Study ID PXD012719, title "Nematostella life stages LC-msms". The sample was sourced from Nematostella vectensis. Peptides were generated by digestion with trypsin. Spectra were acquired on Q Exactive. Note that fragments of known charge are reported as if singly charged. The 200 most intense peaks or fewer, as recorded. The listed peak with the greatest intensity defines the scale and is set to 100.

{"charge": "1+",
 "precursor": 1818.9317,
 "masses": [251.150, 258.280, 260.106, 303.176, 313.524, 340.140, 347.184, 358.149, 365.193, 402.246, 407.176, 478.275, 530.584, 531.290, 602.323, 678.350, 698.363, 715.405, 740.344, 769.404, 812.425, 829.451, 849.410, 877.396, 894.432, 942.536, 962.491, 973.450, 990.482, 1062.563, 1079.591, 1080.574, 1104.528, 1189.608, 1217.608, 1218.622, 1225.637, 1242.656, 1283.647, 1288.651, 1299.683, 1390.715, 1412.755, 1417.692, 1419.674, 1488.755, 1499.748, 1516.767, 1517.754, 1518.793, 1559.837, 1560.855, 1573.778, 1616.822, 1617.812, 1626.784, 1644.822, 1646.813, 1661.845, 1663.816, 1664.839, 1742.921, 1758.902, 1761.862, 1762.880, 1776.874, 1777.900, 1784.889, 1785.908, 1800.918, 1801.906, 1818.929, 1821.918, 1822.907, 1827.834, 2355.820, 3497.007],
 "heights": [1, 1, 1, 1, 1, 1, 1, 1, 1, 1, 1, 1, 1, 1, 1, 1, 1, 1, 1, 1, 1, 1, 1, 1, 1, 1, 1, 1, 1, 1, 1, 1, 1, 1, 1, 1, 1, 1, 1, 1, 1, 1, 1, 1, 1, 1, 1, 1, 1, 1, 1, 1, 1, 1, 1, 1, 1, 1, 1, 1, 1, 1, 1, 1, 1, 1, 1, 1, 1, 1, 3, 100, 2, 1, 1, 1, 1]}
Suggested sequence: MQFLGYHLNIAEVGAR [very strong, 99%]
Modified residues: none; Monoisotopic mass: 1817.9247 Da; Precursor mass error: -0.1 ppm; Bonds covered: 14 of 15; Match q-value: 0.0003; Protein: Vitellogenin (NEMVEDRAFT_v1g205229, A7S177); Species: Nematostella vectensis; Measured neutral mass: 1817.924 Da
Ions assigned: {"1818.929": "precursor", "1801.906": "precursor-NH3", "1417.692": "b12", "1644.822": "b15", "402.246": "y4", "1800.918": "precursor-H2O", "990.482": "b8", "1104.528": "b9", "1516.767": "b13", "1288.651": "b11", "1217.608": "b10", "877.396": "b7", "1299.683": "y12", "942.536": "y9", "1573.778": "b14", "1218.622": "b10 isotope", "829.451": "y8", "715.405": "y7", "602.323": "y6", "812.425": "y8-NH3", "1242.656": "y11", "1079.591": "y10", "849.410": "a7", "1559.837": "y14", "1412.755": "y13", "1062.563": "y10-NH3", "1488.755": "a13", "260.106": "b2", "962.491": "a8", "478.275": "internal HLNI", "251.150": "internal HL", "1499.748": "b13-NH3", "531.290": "y5", "1617.812": "a15 isotope", "973.450": "b8-NH3", "740.344": "b6", "303.176": "y3", "1626.784": "b15-H2O", "1616.822": "a15", "1225.637": "y11-NH3", "407.176": "b3", "358.149": "internal GYH", "365.193": "internal HLN"}